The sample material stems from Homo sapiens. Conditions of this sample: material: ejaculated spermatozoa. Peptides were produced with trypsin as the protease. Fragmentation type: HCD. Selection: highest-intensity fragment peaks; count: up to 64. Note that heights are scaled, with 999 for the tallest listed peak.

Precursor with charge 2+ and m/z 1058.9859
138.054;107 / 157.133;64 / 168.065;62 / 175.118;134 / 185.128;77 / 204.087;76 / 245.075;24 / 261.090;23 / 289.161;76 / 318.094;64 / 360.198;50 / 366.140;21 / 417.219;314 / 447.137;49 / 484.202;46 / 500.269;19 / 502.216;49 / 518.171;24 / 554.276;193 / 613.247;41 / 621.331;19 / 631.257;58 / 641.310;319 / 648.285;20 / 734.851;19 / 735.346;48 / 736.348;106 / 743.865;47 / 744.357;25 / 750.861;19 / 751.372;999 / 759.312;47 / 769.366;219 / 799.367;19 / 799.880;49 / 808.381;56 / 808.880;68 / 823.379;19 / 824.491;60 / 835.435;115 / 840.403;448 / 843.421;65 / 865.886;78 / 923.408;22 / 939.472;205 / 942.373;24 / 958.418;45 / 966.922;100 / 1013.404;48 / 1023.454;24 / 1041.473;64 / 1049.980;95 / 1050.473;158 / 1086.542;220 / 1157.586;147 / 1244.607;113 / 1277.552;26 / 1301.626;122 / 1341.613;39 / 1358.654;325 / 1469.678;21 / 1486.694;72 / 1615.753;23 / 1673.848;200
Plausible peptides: {"ALSDDEQGGSAFVAQSHGANR": "99%"}
Modified residues: none | Elemental formula: C86H133N29O34 | Monoisotopic mass: 2115.9570 Da | Error: +0.1 ppm | Backbone bonds with an ion: 20 of 20 | Residues whose order the peaks leave open: none
Peaks accounted for:
175.12  y1
289.16  y2
360.20  y3
417.22  y4
554.28  y5
641.31  y6
769.37  y7
840.40  y8
939.47  y9
1086.54  y10
1157.59  y11
1244.61  y12
1301.63  y13
1358.65  y14
743.87  y15^2
1615.75  y16
808.38  y16^2
865.89  y17^2
923.41  y18^2
966.92  y19^2
1023.45  y20^2
185.13  b2
502.22  b5
631.26  b6
759.31  b7
1277.55  b13
823.38  y8-NH3
1341.61  y14-NH3
1469.68  y15-NH3
734.85  y15-H2O^2
735.35  y15-NH3^2
799.37  y16-H2O^2
958.42  y19-NH3^2
484.20  b5-H2O
613.25  b6-H2O
942.37  b10-H2O
1013.40  b11-H2O
157.13  a2
1049.98  prec-H2O^2
1050.47  prec-NH3^2
245.08  int. DE
318.09  int. SDD
447.14  int. SDDE
808.88  y16^2 13C